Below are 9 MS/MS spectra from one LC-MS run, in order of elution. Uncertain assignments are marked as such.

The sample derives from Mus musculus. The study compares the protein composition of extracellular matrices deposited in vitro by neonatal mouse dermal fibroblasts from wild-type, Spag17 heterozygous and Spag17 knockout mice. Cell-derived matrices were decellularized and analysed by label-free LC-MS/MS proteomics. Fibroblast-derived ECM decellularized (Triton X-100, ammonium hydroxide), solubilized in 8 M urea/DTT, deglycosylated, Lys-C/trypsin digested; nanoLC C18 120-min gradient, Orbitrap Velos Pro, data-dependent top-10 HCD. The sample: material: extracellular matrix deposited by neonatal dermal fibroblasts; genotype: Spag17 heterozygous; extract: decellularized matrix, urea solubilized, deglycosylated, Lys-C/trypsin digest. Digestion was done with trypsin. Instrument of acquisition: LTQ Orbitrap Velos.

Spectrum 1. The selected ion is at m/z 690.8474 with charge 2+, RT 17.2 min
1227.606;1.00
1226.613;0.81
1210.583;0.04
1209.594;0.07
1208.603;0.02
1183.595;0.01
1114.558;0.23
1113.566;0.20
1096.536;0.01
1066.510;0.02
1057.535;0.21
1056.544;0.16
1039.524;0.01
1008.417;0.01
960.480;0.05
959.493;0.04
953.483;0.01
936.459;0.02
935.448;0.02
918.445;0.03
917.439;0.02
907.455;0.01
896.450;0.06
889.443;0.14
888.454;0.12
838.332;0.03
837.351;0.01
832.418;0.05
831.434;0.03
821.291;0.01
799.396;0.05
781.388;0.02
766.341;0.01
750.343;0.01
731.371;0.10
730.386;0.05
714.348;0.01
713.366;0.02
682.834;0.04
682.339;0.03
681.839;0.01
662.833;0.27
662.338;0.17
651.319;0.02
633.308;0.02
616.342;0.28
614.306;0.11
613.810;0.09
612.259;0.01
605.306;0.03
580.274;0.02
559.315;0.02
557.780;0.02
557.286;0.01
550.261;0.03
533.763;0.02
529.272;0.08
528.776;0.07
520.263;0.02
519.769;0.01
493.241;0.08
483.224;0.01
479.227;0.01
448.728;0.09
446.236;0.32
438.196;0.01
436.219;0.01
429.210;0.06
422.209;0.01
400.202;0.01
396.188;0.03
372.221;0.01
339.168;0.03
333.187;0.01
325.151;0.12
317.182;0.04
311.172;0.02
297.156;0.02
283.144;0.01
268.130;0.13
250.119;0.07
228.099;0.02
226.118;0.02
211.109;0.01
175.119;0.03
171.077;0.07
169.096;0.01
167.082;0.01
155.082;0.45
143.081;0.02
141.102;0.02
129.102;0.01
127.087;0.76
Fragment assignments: {"175.119": "y1", "333.187": "y3", "446.236": "y4", "559.315": "y5", "616.342": "y6", "730.386": "y7", "831.434": "y8", "888.454": "y9", "959.493": "y10", "1056.544": "y11", "528.776": "y11++", "1113.566": "y12", "557.286": "y12++", "1226.613": "y13", "613.810": "y13++", "662.338": "y14++", "155.082": "b2", "268.130": "b3", "325.151": "b4", "422.209": "b5", "493.241": "b6", "550.261": "b7", "429.210": "y4-NH3", "436.219": "y9-NH3++", "1039.524": "y11-NH3", "519.769": "y11-H2O++", "520.263": "y11-NH3++", "1096.536": "y12-NH3", "1208.603": "y13-H2O", "1209.594": "y13-NH3", "250.119": "b3-H2O", "127.087": "a2", "297.156": "a4", "681.839": "prec-H2O++", "682.339": "prec-NH3++", "141.102": "int PA-CO", "143.081": "int P(+15.99)G-CO", "169.096": "int PA", "171.077": "int P(+15.99)G", "211.109": "int PP(+15.99)", "226.118": "int GPA", "339.168": "int P(+15.99)GPA", "396.188": "int P(+15.99)GPAG", "614.306": "y13++ iso1", "662.833": "y14++ iso1", "682.834": "prec-NH3++ iso1", "1227.606": "y13 iso1"}
Leading candidate: GPP(+15.99)GPAGTNGIP(+15.99)GTR [90%]
Monoisotopic mass: 1379.6793 Da | From protein: Collagen alpha-1(III) chain (Col3a1, P08121)

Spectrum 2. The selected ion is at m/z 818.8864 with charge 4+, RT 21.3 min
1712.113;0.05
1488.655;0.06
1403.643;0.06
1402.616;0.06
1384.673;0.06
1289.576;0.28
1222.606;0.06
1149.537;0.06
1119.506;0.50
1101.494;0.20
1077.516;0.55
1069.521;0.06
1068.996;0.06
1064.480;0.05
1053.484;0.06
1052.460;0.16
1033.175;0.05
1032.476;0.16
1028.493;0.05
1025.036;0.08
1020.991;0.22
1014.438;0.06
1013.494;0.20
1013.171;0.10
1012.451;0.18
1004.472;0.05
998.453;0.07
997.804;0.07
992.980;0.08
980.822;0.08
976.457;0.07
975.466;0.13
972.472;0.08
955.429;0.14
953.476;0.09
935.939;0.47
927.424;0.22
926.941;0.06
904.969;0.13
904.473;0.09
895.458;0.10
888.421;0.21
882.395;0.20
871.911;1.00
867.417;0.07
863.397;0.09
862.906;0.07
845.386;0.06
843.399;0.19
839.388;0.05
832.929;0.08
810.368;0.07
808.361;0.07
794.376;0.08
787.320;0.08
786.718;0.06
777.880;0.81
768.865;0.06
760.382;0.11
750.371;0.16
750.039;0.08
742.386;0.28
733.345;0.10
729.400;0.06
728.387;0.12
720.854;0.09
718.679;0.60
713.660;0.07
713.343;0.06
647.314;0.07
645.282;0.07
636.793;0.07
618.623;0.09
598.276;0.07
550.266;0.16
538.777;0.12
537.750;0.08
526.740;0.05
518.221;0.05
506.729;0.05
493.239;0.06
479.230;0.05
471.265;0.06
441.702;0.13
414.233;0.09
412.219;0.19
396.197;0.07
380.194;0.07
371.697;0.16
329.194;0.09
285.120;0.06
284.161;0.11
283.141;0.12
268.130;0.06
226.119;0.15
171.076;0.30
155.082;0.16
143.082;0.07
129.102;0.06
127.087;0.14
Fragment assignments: {"728.387": "y7", "1384.673": "y14", "777.880": "y16++", "843.399": "y17++", "871.911": "y18++", "935.939": "y19++", "1020.991": "y21++", "1077.516": "y22++", "718.679": "y22+++", "1149.537": "y24++", "155.082": "b2", "226.119": "b3", "283.141": "b4", "380.194": "b5", "493.239": "b6", "550.266": "b7", "647.314": "b8", "888.421": "b11", "1032.476": "b13", "1119.506": "b14", "1289.576": "b16", "129.102": "y1-H2O", "862.906": "y18-H2O++", "863.397": "y18-NH3++", "926.941": "y19-H2O++", "1068.996": "y22-NH3++", "1101.494": "b14-H2O", "127.087": "a2", "143.082": "int P(+15.99)G-CO", "171.076": "int P(+15.99)G", "268.130": "int GPP(+15.99)", "284.161": "int P(+15.99)GL", "285.120": "int GGP(+15.99)G", "412.219": "int P(+15.99)GLQ"}
Leading candidate: GPAGPP(+15.99)GPP(+15.99)GASGSP(+15.99)GLQGMP(+15.99)GERGGP(+15.99)GSP(+15.99)GPKGEK [70%]

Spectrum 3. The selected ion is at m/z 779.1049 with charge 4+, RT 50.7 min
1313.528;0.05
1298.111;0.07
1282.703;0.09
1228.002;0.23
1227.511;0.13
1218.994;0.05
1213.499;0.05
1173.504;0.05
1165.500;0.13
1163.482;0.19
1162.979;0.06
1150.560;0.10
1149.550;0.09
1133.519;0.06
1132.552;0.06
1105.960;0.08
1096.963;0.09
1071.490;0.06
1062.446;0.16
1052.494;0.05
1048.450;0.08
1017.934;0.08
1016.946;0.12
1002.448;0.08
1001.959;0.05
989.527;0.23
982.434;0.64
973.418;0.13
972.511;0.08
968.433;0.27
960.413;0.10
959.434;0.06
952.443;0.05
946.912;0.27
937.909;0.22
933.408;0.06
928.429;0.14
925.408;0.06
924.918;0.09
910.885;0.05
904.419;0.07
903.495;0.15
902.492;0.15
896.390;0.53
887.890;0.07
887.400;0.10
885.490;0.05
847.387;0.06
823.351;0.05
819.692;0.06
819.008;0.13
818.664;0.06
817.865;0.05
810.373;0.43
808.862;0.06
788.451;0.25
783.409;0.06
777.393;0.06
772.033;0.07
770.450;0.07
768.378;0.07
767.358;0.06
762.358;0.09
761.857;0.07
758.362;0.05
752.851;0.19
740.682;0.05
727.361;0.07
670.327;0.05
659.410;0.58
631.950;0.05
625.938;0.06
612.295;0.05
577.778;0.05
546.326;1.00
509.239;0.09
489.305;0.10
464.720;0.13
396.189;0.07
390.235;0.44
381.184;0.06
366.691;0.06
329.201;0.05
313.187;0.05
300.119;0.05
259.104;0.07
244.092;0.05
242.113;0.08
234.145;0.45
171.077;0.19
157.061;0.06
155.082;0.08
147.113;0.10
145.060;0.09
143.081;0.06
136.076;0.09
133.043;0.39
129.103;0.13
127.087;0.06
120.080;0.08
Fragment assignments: {"147.113": "y1", "234.145": "y2", "390.235": "y4", "489.305": "y5", "546.326": "y6", "659.410": "y7", "788.451": "y8", "902.492": "y9", "989.527": "y10", "1149.550": "y11", "768.378": "y22+++", "145.060": "b2", "259.104": "b3", "752.851": "b13++", "810.373": "b14++", "896.390": "b16++", "946.912": "b17++", "982.434": "b18++", "1062.446": "b19++", "1105.960": "b20++", "1162.979": "b21++", "1227.511": "b22++", "818.664": "b22+++", "960.413": "b27+++", "129.103": "y1-H2O", "770.450": "y8-H2O", "972.511": "y10-NH3", "887.890": "b16-NH3++", "937.909": "b17-H2O++", "973.418": "b18-H2O++", "1096.963": "b20-H2O++", "1218.994": "b22-NH3++", "244.092": "int NE", "313.187": "int GVGV", "133.043": "C(cam) immonium", "136.076": "Y immonium", "903.495": "y9 iso1", "1150.560": "y11 iso1", "1163.482": "b21++ iso1"}
Leading candidate: SGNC(+57.02)YLDIRPRGDN(+0.98)GDTAC(+57.02)SNEIGVGVSK picked at isotope +1 [85%]
Monoisotopic mass: 3111.3986 Da | From protein: Fibrillin-1 (Fbn1, Q61554)

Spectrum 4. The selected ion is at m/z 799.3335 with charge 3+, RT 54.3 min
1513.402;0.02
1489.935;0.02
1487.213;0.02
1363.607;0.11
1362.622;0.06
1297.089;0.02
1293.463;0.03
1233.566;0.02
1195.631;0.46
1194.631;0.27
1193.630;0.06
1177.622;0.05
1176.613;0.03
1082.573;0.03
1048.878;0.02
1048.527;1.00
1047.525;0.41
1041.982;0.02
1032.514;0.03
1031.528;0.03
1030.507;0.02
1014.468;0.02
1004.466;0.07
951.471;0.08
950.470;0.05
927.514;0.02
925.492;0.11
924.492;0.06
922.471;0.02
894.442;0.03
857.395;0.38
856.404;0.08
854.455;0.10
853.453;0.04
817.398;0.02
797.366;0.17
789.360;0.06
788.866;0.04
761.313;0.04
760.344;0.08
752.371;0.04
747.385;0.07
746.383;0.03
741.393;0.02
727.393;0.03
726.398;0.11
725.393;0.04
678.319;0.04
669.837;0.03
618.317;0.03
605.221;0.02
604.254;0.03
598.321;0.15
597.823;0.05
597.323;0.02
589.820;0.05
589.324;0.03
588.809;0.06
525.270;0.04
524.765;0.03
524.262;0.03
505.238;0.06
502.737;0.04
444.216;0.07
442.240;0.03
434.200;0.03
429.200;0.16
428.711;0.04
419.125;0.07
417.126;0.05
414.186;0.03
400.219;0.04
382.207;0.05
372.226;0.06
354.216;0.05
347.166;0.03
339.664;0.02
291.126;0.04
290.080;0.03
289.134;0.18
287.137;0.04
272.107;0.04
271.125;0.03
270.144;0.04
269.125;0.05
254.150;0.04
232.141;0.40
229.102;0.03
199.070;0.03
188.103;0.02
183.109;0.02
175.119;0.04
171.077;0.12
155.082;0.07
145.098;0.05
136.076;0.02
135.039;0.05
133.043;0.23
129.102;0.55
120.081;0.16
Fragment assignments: {"175.119": "y1", "232.141": "y2", "347.166": "y3", "444.216": "y4", "604.254": "y5", "760.344": "y7", "857.395": "y8", "429.200": "y8++", "1004.466": "y9", "502.737": "y9++", "761.313": "b7", "1293.463": "b11", "129.102": "a2", "254.150": "int PGV", "419.125": "int EC(+57.02)E", "120.081": "F immonium", "133.043": "C(cam) immonium"}
Leading candidate: GVTC(+57.02)EDVNEC(+57.02)EVFPGVC(+57.02)PN(+0.98)GR [99%]
Monoisotopic mass: 2394.9879 Da | From protein: Fibrillin-2 (Fbn2, Q61555)

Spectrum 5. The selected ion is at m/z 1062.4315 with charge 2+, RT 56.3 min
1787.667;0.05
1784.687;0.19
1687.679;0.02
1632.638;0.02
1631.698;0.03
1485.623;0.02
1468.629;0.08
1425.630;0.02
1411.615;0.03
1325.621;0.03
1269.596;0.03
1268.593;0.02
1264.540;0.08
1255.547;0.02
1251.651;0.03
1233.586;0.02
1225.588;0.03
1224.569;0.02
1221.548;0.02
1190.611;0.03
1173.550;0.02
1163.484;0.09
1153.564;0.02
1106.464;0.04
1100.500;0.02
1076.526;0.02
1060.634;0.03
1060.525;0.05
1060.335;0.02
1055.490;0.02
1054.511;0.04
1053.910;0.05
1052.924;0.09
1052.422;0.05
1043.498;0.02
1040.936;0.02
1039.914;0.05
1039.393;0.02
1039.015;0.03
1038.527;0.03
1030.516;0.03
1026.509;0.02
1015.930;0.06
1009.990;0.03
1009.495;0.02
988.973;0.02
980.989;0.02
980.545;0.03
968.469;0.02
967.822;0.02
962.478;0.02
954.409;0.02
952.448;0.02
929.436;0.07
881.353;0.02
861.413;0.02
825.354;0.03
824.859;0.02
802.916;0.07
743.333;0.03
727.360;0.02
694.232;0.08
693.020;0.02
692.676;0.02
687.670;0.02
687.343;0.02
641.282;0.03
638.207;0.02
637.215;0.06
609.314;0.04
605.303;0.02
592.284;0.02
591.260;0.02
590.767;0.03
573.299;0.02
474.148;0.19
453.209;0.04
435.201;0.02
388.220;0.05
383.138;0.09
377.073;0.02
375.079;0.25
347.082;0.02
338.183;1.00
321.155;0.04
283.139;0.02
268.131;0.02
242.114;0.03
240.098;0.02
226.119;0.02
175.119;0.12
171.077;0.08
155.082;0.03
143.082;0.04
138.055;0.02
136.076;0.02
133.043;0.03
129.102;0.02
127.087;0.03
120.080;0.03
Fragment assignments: nothing assigned
Leading candidate: unassigned

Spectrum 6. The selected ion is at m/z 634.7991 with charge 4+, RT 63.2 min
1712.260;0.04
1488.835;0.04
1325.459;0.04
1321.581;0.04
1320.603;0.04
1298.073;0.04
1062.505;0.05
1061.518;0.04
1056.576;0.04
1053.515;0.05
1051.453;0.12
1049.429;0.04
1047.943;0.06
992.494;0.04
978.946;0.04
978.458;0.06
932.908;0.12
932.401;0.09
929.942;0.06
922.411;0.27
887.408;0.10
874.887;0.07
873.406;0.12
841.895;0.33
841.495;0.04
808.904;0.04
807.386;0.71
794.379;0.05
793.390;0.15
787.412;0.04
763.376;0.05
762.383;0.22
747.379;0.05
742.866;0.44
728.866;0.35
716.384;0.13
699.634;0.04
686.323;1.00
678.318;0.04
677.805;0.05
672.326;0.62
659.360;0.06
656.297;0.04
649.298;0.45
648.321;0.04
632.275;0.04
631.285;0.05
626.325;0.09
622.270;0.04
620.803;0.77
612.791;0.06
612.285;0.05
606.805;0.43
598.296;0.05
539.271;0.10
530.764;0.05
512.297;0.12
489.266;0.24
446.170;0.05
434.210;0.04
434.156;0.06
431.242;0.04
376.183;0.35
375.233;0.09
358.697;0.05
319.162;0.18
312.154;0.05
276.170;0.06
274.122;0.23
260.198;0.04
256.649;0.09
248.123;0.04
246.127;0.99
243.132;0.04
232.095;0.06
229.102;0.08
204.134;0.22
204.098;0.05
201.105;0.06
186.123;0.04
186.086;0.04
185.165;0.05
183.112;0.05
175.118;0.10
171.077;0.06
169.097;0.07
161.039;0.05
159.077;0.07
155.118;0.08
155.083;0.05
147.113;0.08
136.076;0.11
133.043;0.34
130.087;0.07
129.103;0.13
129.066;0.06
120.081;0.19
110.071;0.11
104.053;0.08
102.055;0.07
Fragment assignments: {"147.113": "y1", "204.134": "y2", "319.162": "y3", "376.183": "y4", "489.266": "y5", "649.298": "y6", "762.383": "y7", "922.411": "y8", "1051.453": "y9", "539.271": "b9++", "620.803": "b10++", "686.323": "b11++", "742.866": "b12++", "807.386": "b13++", "887.408": "b14++", "129.103": "y1-H2O", "130.087": "y1-NH3", "186.123": "y2-H2O", "632.275": "y6-NH3", "612.285": "b10-NH3++", "677.805": "b11-NH3++", "159.077": "int TG", "243.132": "int LE", "246.127": "int C(+57.02)L-CO", "274.122": "int C(+57.02)L", "434.156": "int C(+57.02)LC(+57.02)", "446.170": "int C(+57.02)LGN(+0.98)", "102.055": "E immonium", "104.053": "M immonium", "110.071": "H immonium", "133.043": "C(cam) immonium", "136.076": "Y immonium", "612.791": "b10-NH3++ iso1"}
Leading candidate: WRRPHETGGYMLEC(+57.02)LC(+57.02)LGN(+0.98)GK picked at isotope +1 [90%]
Monoisotopic mass: 2534.1617 Da | From protein: Fibronectin (Fn1, P11276)

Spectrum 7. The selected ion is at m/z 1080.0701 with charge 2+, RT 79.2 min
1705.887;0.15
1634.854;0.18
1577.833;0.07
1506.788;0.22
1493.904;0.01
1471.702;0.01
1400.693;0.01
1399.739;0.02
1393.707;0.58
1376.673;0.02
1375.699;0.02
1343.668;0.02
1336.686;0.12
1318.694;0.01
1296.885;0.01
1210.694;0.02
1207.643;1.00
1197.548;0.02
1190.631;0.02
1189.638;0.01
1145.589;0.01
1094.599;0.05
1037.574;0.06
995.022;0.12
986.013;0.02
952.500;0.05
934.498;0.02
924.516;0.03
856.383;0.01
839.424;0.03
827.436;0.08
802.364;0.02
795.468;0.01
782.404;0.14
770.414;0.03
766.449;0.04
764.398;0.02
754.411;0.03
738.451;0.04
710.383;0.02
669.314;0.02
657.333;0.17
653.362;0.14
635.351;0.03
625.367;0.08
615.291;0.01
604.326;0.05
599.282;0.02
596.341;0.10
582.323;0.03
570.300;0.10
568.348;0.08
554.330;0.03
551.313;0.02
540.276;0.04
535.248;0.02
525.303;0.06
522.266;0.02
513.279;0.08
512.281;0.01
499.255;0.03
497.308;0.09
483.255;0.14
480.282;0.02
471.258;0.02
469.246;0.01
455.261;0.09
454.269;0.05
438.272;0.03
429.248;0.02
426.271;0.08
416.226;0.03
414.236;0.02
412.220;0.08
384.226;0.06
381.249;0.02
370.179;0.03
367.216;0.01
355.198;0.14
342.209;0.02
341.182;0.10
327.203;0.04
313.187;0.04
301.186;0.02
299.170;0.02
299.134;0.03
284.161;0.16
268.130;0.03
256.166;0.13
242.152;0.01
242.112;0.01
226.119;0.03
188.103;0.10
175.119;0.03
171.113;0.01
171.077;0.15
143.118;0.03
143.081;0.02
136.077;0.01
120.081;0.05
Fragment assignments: {"175.119": "y1", "416.226": "y4", "513.279": "y5", "570.300": "y6", "657.333": "y7", "770.414": "y8", "827.436": "y9", "1037.574": "y11", "1094.599": "y12", "1207.643": "y13", "604.326": "y13++", "1336.686": "y14", "1393.707": "y15", "1506.788": "y16", "1577.833": "y17", "1634.854": "y18", "1705.887": "y19", "995.022": "y22++", "171.113": "b2", "284.161": "b3", "341.182": "b4", "454.269": "b5", "525.303": "b6", "582.323": "b7", "653.362": "b8", "766.449": "b9", "1189.638": "y13-H2O", "1375.699": "y15-H2O", "1376.673": "y15-NH3", "986.013": "y22-H2O++", "635.351": "b8-H2O", "934.498": "b11-H2O", "143.118": "a2", "256.166": "a3", "313.187": "a4", "426.271": "a5", "497.308": "a6", "554.330": "a7", "625.367": "a8", "738.451": "a9", "143.081": "int P(+15.99)G-CO", "171.077": "int P(+15.99)G", "242.112": "int SGP", "242.152": "int GIA", "268.130": "int P(+15.99)GP", "299.170": "int GIAG", "355.198": "int P(+15.99)GIA", "381.249": "int PLGI", "412.220": "int P(+15.99)GIAG", "483.255": "int P(+15.99)GIAGA"}
Leading candidate: GLP(+15.99)GIAGALGEP(+15.99)GPLGISGPP(+15.99)GAR [75%]

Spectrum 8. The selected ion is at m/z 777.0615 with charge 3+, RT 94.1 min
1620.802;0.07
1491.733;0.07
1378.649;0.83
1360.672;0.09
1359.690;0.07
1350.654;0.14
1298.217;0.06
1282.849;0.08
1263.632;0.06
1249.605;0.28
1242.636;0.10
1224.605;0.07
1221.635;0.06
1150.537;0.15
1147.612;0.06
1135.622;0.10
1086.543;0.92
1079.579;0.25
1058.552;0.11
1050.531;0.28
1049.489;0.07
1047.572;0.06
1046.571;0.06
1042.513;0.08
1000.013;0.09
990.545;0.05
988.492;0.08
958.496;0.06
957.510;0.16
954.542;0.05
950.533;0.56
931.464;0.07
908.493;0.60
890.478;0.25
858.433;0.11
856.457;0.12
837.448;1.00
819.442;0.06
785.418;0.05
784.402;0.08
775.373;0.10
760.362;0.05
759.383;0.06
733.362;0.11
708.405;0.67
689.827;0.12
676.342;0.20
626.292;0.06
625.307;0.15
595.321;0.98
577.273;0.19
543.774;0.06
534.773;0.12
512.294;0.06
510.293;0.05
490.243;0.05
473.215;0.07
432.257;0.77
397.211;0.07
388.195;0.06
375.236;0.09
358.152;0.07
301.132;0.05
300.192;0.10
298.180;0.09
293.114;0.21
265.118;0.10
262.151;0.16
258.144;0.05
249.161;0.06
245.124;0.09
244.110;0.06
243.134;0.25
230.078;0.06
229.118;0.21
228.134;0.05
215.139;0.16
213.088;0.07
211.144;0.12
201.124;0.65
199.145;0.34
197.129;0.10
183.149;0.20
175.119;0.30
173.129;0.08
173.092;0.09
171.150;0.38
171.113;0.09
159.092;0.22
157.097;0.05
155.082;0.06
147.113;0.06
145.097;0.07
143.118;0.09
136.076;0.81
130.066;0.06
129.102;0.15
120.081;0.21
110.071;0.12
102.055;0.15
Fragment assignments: {"175.119": "y1", "262.151": "y2", "375.236": "y3", "432.257": "y4", "595.321": "y5", "708.405": "y6", "837.448": "y7", "950.533": "y8", "1079.579": "y9", "1242.636": "y10", "1000.013": "y17++", "1050.531": "y18++", "229.118": "b2", "785.418": "b7", "856.457": "b8", "957.510": "b9", "1086.543": "b10", "543.774": "b10++", "1249.605": "b11", "625.307": "b11++", "1378.649": "b12", "689.827": "b12++", "1491.733": "b13", "245.124": "y2-NH3", "819.442": "y7-H2O", "534.773": "b10-H2O++", "858.433": "b15-H2O++", "201.124": "a2", "1058.552": "a10", "1350.654": "a12", "143.118": "int GL-CO", "145.097": "int AT-CO", "155.082": "int AT-H2O", "171.113": "int GL", "173.092": "int AT", "197.129": "int IT-H2O", "215.139": "int IT", "243.134": "int EI", "258.144": "int GIS", "265.118": "int EY-CO", "293.114": "int EY", "102.055": "E immonium", "136.076": "Y immonium"}
Leading candidate: DITGLREATEYEIELYGISR picked at isotope +1 [99%]
Monoisotopic mass: 2327.1645 Da | From protein: Tenascin (Tnc, Q80YX1)

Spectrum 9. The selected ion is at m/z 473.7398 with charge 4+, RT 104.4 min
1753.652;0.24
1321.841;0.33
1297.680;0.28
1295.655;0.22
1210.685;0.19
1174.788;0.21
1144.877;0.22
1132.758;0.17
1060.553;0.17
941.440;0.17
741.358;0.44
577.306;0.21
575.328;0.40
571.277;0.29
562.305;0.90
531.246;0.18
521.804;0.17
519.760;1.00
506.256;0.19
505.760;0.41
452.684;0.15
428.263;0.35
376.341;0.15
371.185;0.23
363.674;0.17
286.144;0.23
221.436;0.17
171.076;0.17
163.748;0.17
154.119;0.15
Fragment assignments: {"571.277": "y5", "286.144": "y5++", "741.358": "y7", "371.185": "y7++", "519.760": "b11++"}
Leading candidate: RGARGEP(+15.99)GPSGLP(+15.99)GPP(+15.99)GER [35%]